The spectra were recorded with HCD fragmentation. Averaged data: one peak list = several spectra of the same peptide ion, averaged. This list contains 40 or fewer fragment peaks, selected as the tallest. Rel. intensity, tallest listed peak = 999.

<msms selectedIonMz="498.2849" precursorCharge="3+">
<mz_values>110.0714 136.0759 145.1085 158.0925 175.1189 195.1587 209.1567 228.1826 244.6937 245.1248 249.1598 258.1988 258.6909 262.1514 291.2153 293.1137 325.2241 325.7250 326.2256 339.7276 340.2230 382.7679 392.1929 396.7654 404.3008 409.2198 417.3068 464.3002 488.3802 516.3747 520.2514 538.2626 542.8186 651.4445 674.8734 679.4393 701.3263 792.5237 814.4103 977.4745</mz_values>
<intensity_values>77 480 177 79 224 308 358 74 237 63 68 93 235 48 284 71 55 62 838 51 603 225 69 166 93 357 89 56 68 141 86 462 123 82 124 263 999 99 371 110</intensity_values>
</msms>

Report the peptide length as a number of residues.
A total of 9 residues.

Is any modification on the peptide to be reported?
Yes, specifically an iTRAQ 4-plex tag on the N-terminus and an iTRAQ 4-plex tag on K1.

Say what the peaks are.
175.1189 [y1 +R], 262.1514 [y2 +S], 409.2198 [y3 +F], 538.2626 [y4 +E], 701.3263 [y5 +Y], 814.4103 [y6 +I], 977.4745 [y7 +Y], 417.3068 [b1 +(+144.10)-K(+144.10)], 209.1567 [b1²⁺], 516.3747 [b2 +V], 258.6909 [b2²⁺], 679.4393 [b3 +Y], 340.2230 [b3²⁺], 792.5237 [b4 +I], 396.7654 [b4²⁺], 542.8186 [b6²⁺ +YE], 158.0925 [y1-NH3], 245.1248 [y2-NH3], 392.1929 [y3-NH3], 520.2514 [y4-H2O], 488.3802 [a2], 651.4445 [a3], 293.1137 [internal YE], 136.0759 [Y immonium], 145.1085 [tag ion]

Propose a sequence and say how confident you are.
(+144.10)-K(+144.10)VYIYEFSR
Probability correct: 99%

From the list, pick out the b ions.
b1, b2, b3, b4 and b6.

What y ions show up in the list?
y1, y2, y3, y4, y5, y6 and y7.

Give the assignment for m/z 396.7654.
The peak at m/z 396.7654 comes from b4²⁺, that is, the first 4 residues (KVYI), charge 2+.